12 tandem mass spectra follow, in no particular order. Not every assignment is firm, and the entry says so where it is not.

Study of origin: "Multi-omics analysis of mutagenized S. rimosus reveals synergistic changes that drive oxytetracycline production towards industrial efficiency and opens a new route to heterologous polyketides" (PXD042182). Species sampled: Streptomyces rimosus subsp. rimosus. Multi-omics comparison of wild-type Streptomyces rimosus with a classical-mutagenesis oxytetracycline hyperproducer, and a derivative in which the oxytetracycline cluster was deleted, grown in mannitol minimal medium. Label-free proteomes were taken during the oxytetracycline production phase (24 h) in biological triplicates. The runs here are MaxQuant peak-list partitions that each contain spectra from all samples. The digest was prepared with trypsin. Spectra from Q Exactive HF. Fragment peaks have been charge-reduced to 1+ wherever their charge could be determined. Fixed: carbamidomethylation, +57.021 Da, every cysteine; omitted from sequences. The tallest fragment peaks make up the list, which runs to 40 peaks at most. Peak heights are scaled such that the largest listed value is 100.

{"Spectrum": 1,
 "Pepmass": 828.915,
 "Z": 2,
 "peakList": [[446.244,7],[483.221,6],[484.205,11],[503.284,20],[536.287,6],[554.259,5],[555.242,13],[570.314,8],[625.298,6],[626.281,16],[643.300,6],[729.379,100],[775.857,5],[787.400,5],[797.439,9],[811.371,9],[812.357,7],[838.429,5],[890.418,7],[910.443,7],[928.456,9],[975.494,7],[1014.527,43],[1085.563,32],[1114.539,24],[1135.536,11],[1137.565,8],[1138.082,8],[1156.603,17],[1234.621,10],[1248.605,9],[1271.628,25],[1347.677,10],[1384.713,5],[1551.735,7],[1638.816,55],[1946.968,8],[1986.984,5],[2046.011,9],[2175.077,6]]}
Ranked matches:
1. QGSIDAAWVPEPTASK (fairly confident, 90%)
Share of listed intensity explained: 60%; Source protein: Aliphatic sulfonates-binding protein (ssuA3, A0ABY3YWW1)
Fragment assignments: [(483.22, "b5-H2O"), (484.21, "b5-NH3"), (503.28, "y5"), (554.26, "b6-H2O"), (555.24, "b6-NH3"), (625.30, "b7-H2O"), (626.28, "b7-NH3"), (643.30, "b7"), (729.38, "y7"), (811.37, "b8-H2O"), (812.36, "b8-NH3"), (910.44, "b9-H2O"), (928.46, "b9"), (1014.53, "y9"), (1085.56, "y10"), (1156.60, "y11"), (1271.63, "y12"), (1384.71, "y13")]

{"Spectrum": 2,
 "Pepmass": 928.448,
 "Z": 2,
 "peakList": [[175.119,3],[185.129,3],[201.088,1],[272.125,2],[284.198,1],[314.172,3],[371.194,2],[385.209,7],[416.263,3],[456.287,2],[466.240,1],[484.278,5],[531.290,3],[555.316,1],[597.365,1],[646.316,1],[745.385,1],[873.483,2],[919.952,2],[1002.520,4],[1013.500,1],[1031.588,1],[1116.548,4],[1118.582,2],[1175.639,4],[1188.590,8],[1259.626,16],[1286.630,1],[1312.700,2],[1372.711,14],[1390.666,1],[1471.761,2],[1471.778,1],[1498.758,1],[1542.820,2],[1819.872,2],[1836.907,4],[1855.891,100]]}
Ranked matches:
1. LRDAEEEITFGEYAGR (tentative, 60%)
Fragment assignments: [(175.12, "y1"), (466.24, "y4"), (1013.50, "y9"), (1390.67, "b12"), (1855.89, "precursor")]

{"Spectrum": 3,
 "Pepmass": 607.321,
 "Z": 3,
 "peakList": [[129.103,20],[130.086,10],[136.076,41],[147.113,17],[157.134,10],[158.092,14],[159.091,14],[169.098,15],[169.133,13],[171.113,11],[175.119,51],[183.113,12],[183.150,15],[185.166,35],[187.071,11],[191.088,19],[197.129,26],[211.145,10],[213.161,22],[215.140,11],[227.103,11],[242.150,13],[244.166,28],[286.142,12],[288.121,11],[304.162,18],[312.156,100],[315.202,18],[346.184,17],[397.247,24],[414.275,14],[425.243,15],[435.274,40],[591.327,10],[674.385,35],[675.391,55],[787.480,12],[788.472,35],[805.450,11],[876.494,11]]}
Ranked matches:
1. VLTADAPEFADYLVAPK (fairly confident, 90%)
Share of listed intensity explained: 30%; Source protein: Acryloyl-CoA reductase electron transfer subunit beta (acrA, A0ABY3ZAH2)
Fragment assignments: [(129.10, "y1-H2O"), (130.09, "y1-NH3"), (136.08, "imm(Y)"), (147.11, "y1"), (185.17, "a2"), (213.16, "b2"), (244.17, "y2"), (288.12, "int TAD"), (315.20, "y3"), (397.25, "y4-NH3"), (414.28, "y4"), (805.45, "y7"), (876.49, "y8")]

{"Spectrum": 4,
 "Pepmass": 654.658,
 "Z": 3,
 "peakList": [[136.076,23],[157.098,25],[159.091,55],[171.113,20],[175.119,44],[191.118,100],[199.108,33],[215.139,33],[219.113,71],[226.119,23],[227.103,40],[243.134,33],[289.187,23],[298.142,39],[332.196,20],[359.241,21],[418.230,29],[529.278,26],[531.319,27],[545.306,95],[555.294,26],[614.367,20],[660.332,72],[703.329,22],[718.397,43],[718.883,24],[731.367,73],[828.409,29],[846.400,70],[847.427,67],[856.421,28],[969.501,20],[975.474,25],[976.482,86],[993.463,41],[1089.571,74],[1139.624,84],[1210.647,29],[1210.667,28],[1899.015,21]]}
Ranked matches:
1. VGAGPFPTELFDADGEALR (confident, 99%)
Share of listed intensity explained: 34%; Source protein: Adenylosuccinate synthetase (purA2, A0ABY3Z3R6)
Fragment assignments: [(157.10, "b2"), (175.12, "y1"), (226.12, "int AGP"), (359.24, "y3"), (529.28, "b6"), (545.31, "y5"), (660.33, "y6"), (703.33, "int PTELFD"), (731.37, "y7"), (846.40, "y8"), (856.42, "b9"), (969.50, "b10"), (993.46, "y9")]

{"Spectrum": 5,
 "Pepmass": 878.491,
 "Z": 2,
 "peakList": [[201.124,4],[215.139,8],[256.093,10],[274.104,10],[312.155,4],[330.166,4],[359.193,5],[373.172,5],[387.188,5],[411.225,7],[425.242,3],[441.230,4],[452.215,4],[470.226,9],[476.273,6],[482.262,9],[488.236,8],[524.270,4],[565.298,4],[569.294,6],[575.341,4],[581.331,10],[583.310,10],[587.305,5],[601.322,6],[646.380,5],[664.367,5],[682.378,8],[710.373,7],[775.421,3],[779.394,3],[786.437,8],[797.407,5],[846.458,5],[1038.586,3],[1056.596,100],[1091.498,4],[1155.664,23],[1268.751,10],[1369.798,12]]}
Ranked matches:
1. GTDITLVPLAEAVESLK (confident, 99%)
Share of listed intensity explained: 81%; Source protein: ATP-dependent 6-phosphofructokinase (pfkA2, A0ABY3ZCT0)
Fragment assignments: [(201.12, "int SL"), (215.14, "int IT"), (256.09, "b3-H2O"), (274.10, "b3"), (312.16, "int TDI-H2O"), (330.17, "int TDI"), (359.19, "a4"), (387.19, "b4"), (411.23, "int PLAE"), (470.23, "b5-H2O"), (476.27, "y4"), (482.26, "int PLAEA"), (488.24, "b5"), (575.34, "y5"), (581.33, "int PLAEAV"), (583.31, "b6-H2O"), (601.32, "b6"), (646.38, "y6"), (682.38, "b7-H2O"), (775.42, "y7"), (846.46, "y8"), (1038.59, "y10-H2O"), (1056.60, "y10"), (1155.66, "y11"), (1268.75, "y12"), (1369.80, "y13")]

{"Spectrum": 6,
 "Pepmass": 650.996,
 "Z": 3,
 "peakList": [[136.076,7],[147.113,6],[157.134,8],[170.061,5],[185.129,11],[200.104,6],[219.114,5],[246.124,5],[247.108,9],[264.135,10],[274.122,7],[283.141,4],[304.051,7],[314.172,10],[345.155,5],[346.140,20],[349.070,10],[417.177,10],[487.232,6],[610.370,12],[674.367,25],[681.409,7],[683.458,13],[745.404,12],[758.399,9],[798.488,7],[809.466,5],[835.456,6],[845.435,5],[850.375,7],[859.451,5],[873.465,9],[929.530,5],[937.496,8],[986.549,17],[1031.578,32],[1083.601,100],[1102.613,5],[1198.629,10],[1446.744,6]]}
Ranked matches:
1. QYAAAFTDPGMDARPVLK (fairly confident, 90%)
Share of listed intensity explained: 53%; Source protein: carbonic anhydrase (mtcA1, A0ABY3Z9C0)
Fragment assignments: [(136.08, "imm(Y)"), (147.11, "y1"), (219.11, "int AF"), (264.14, "a2"), (274.12, "b2-H2O"), (345.16, "b3-H2O"), (346.14, "b3-NH3"), (417.18, "b4-NH3"), (487.23, "b5-H2O"), (683.46, "y6"), (798.49, "y7"), (850.38, "b8-H2O"), (929.53, "y8"), (986.55, "y9"), (1083.60, "y10"), (1198.63, "y11"), (1446.74, "y13")]

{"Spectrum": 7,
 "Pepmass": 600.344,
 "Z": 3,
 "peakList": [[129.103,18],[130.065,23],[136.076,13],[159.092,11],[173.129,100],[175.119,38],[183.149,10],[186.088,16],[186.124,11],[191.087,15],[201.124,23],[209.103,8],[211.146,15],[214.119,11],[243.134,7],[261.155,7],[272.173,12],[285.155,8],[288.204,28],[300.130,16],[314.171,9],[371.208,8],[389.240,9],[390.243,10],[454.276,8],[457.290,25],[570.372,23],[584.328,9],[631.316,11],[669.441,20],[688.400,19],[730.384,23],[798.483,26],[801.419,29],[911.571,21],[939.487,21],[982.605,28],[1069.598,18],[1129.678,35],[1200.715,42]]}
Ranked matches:
1. TVGQNVAFALEVIGKPR (confident, 99%)
Share of listed intensity explained: 60%; Source protein: Cell division ATP-binding protein FtsE (ftsE, A0ABY3Z5U8)
Fragment assignments: [(173.13, "a2"), (175.12, "y1"), (186.09, "int GQ"), (186.12, "int GK"), (201.12, "b2"), (214.12, "int NV"), (243.13, "int LE"), (272.17, "y2"), (285.16, "int VGQ"), (300.13, "int GQN"), (314.17, "int ALE"), (457.29, "y4"), (570.37, "y5"), (669.44, "y6"), (798.48, "y7"), (911.57, "y8"), (982.61, "y9"), (1129.68, "y10"), (1200.72, "y11")]

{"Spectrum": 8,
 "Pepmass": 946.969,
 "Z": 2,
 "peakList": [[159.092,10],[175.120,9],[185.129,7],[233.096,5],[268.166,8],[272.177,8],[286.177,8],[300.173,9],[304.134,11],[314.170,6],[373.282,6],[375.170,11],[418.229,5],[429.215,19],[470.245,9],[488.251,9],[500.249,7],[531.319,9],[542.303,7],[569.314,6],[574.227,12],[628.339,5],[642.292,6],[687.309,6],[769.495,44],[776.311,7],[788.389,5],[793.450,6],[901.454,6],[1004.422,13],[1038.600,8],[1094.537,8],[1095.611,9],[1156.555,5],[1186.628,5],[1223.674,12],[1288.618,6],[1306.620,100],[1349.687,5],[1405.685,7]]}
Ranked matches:
1. LATMAVPDGEDYVLDGVK (fairly confident, 90%)
Share of listed intensity explained: 49%; Source protein: Acyl-CoA dehydrogenase (mmgC9, A0ABY3YX44)
Fragment assignments: [(185.13, "b2"), (233.10, "int TM"), (268.17, "b3-H2O"), (286.18, "b3"), (304.13, "int ATM"), (375.17, "int ATMA"), (418.23, "y4"), (470.25, "b5-H2O"), (488.25, "b5"), (531.32, "y5"), (569.31, "b6-H2O"), (793.45, "y7"), (1094.54, "y10"), (1288.62, "y12-H2O"), (1306.62, "y12"), (1405.69, "y13")]

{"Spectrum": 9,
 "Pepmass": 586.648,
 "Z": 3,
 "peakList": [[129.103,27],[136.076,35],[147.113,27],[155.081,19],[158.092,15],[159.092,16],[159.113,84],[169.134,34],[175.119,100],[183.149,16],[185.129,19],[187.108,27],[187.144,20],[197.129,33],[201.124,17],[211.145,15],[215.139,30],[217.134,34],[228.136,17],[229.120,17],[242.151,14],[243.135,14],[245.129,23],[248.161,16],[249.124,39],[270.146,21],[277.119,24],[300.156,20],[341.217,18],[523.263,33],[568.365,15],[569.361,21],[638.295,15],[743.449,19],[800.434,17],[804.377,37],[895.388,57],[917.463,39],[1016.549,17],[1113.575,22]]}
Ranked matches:
1. SVTLPFPVIDNDELAK (fairly confident, 90%)
Share of listed intensity explained: 28%; Source protein: Glutamate synthase (NADPH) large chain (gltB1, A0ABY3ZAX9)
Fragment assignments: [(129.10, "y1-H2O"), (147.11, "y1"), (159.11, "a2"), (187.11, "b2"), (201.12, "y2-NH3"), (270.15, "b3-H2O"), (804.38, "y7"), (917.46, "y8"), (1113.58, "y10")]

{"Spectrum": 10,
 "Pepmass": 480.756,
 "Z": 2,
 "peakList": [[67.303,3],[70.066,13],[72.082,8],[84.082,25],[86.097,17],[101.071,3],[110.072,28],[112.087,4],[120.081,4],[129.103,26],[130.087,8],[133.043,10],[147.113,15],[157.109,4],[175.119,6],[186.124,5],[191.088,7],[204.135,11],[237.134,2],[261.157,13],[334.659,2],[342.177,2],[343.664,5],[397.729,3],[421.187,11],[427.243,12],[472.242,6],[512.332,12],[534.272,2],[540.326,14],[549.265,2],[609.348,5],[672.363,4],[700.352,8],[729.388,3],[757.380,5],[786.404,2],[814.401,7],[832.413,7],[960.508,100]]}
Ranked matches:
1. RGAAALCGGK (confident, 99%)
Share of listed intensity explained: 76%; Source protein: Succinate-semialdehyde dehydrogenase (NADP(+)) 1 (gabD1, A0ABY3YVQ3)
Fragment assignments: [(84.08, "imm(K-NH3)"), (86.10, "imm(L/I)"), (112.09, "imm(R-NH3)"), (129.10, "y1-H2O"), (130.09, "y1-NH3"), (133.04, "imm(C(cam))"), (147.11, "y1"), (186.12, "y2-H2O"), (204.14, "y2"), (261.16, "y3"), (421.19, "y4"), (427.24, "b5"), (472.24, "precursor-NH3++"), (512.33, "a6"), (534.27, "y5"), (540.33, "b6"), (672.36, "a7"), (700.35, "b7"), (729.39, "a8"), (757.38, "b8"), (786.40, "a9"), (814.40, "b9"), (960.51, "precursor")]

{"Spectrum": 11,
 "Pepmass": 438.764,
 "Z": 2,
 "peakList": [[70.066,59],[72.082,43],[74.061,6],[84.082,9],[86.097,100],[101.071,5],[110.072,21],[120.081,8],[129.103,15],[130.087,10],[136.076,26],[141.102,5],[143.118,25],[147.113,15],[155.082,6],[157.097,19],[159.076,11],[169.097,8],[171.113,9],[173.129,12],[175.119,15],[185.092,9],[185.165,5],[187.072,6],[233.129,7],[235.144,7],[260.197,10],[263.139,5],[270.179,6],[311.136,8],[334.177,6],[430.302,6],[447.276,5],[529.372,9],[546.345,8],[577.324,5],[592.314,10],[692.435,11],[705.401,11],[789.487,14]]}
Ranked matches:
1. SPYVAVLK (confident, 99%)
Share of listed intensity explained: 71%; Source protein: GABA permease (gabP3, A0ABY3Z6Q8)
Fragment assignments: [(70.07, "imm(P)"), (72.08, "imm(V)"), (84.08, "imm(K-NH3)"), (86.10, "imm(L/I)"), (129.10, "y1-H2O"), (130.09, "y1-NH3"), (136.08, "imm(Y)"), (143.12, "int VA-CO"), (147.11, "y1"), (157.10, "a2"), (171.11, "int VA"), (185.09, "b2"), (235.14, "int YV-CO"), (260.20, "y2"), (263.14, "int YV"), (334.18, "int YVA"), (430.30, "y4"), (529.37, "y5"), (692.44, "y6"), (789.49, "y7")]

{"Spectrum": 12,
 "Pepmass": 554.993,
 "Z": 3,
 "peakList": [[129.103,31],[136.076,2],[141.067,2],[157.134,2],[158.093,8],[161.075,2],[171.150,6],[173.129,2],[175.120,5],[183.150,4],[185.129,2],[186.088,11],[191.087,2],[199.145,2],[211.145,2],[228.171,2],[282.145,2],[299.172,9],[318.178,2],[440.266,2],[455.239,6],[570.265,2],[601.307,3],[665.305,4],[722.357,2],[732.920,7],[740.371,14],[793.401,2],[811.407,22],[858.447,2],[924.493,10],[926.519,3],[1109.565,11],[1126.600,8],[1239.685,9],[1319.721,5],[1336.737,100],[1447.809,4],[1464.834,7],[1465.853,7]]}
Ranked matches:
1. VVKPLAETAGTRPAPR (fairly confident, 90%)
Share of listed intensity explained: 58%; Source protein: Glutamate--cysteine ligase EgtA (gshA, A0ABY3YU79)
Fragment assignments: [(157.13, "int LA-CO"), (158.09, "y1-NH3"), (171.15, "a2"), (175.12, "y1"), (183.15, "int PL-CO"), (185.13, "int LA"), (199.15, "b2"), (211.15, "int PL"), (228.17, "int VK"), (440.27, "y4"), (732.92, "y14++"), (926.52, "y9"), (1109.57, "y11-NH3"), (1126.60, "y11"), (1239.69, "y12"), (1319.72, "y13-NH3"), (1336.74, "y13"), (1447.81, "y14-NH3"), (1464.83, "y14")]